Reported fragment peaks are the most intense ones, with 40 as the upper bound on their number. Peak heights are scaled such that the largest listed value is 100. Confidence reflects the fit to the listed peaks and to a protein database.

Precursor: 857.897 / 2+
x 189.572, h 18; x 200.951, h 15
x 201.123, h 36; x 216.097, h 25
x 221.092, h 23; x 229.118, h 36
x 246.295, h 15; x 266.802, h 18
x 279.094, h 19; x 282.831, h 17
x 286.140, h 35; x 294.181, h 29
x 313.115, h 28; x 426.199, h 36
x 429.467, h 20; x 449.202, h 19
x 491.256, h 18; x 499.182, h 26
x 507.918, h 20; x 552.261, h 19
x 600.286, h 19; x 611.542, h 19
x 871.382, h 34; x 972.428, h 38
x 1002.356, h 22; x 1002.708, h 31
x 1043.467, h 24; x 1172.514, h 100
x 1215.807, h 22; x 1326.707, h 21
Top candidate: LDNTVEATTW[Dioxidation]EEFK
Match probability: 85%
Intensity explained: 47% | Bond coverage: 7 of 13 | From protein: Proline--tRNA ligase (proS, Q8KCD1) | Location: 400-413 | Species: Chlorobaculum tepidum
Assignments:
y2: 294.181
y4: 552.261
y6: 871.382
y7: 972.428
y8: 1043.467
y9: 1172.514
b2: 229.118
b4-H2O: 426.199
a2: 201.123
internal NT: 216.097

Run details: Source organism: Chlorobaculum tepidum TLS. Sample details: material: whole cell lysate; time: 40 hours post incubation. Protein cleavage by trypsin. Ions fragmented via HCD.